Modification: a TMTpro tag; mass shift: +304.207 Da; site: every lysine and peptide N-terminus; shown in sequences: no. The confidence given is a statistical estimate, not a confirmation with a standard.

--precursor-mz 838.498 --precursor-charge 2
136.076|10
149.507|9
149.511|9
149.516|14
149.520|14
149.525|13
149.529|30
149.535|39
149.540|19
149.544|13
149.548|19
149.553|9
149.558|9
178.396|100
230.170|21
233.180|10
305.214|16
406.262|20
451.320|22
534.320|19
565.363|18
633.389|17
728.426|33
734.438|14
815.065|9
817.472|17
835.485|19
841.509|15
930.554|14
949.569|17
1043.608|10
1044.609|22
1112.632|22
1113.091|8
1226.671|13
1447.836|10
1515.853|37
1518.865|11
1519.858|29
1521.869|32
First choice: TQVTTIYNK, probability 0.99
Theoretical neutral mass: 1674.9802 Da
Matched intensity: 31%
Bonds covered: 8 of 8
Protein: Large ribosomal subunit protein mL58 (MRPL20, P22354)
Location: 26-34
Precursor neutral mass: 1674.981 Da
Residues whose order the peaks leave open: none
Peak labels: imm Y (136.076) | cleaved tag (305.214) | b1 (406.262) | y1 (451.320) | b2 (534.320) | y2 (565.363) | b3 (633.389) | y3 (728.426) | b4 (734.438) | b5-H2O (817.472) | b5 (835.485) | y4 (841.509) | b6-H2O (930.554) | y6 (1043.608)

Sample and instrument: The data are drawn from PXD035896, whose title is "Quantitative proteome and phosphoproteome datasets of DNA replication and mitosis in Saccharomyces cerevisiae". Derived from Saccharomyces cerevisiae. Experimental condition: strain: W303; material: cells; genotype: wild type; medium: YEPD (yeast extract, peptone, glucose); method: TMT isobaric labelling. Cleavage enzyme: trypsin. How were the ions fragmented? By HCD.